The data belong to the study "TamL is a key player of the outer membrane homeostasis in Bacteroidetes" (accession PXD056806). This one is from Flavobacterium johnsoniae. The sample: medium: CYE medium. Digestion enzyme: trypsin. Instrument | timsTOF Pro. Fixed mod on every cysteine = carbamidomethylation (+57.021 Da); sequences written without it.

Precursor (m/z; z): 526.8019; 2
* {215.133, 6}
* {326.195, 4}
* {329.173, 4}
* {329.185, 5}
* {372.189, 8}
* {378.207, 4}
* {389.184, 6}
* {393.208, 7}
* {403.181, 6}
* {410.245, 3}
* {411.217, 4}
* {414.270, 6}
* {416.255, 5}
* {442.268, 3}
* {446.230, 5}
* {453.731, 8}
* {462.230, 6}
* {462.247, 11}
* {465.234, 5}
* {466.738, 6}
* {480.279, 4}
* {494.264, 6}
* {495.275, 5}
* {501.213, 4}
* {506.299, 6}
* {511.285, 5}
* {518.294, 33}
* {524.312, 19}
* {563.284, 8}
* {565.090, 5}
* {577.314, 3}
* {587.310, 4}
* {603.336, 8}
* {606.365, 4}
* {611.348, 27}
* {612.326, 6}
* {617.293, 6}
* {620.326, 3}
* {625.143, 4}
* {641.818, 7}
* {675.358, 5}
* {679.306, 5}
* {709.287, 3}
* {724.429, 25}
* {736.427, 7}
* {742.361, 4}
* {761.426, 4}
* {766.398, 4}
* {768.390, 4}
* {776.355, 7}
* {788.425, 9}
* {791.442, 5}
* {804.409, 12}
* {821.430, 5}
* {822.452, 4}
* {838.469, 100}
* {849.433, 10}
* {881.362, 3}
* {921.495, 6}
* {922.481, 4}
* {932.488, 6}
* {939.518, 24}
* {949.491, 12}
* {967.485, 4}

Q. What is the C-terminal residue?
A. The residue is lysine (K).

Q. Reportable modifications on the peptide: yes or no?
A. None to report.

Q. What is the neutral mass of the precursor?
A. The m/z less the proton mass (1.00728), all multiplied by 2, is 1051.589 Da.

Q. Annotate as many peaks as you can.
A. 524.312 [y(4)] | 611.348 [y(5) +S] | 724.429 [y(6) +L] | 838.469 [y(7) +N] | 939.518 [y(8) +T] | 329.185 [b(3) +LTN] | 442.268 [b(4) +L] | 393.208 [y(3)-H2O] | 506.299 [y(4)-H2O] | 921.495 [y(8)-H2O] | 922.481 [y(8)-NH3] | 511.285 [b(5)-H2O] | 518.294 [parent-NH3 2+] | 378.207 [internal LTY] | 465.234 [internal SLTY]

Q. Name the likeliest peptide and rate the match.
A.
1. LTNLSLTYK (prob. 99%)